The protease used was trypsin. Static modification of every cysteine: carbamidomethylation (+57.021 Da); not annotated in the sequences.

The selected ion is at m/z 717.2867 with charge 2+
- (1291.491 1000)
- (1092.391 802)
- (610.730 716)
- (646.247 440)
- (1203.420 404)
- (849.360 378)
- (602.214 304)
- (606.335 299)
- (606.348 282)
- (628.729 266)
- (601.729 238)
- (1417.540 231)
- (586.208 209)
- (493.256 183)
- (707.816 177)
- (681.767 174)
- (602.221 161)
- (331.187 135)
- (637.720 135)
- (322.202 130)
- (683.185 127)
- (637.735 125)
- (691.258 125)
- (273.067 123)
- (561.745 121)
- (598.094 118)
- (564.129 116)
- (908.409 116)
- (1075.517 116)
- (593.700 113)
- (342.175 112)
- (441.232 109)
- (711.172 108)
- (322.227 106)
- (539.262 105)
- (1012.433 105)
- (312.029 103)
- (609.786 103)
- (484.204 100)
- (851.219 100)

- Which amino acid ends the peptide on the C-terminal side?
  Arginine (R).

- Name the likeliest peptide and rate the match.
  AAAQY[Phospho]Y[Phospho]LGNFR, probability 99%

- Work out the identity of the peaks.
    342.175 b4
  493.256 y4
  602.214 y8-NH3 2+
  606.335 y5
  610.730 y8 2+
  637.735 y9-NH3 2+
  646.247 y9 2+
  681.767 y10 2+
  849.360 y6
  1092.391 y7
  1203.420 y8-NH3
  1291.491 y9

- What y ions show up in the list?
  y4, y5, y6, y7, y8, y9 and y10.

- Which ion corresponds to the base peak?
  The peak at m/z 1291.491 belongs to y9, i.e. the last 9 residues (AQYYLGNFR), charge 1+.

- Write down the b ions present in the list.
  b4.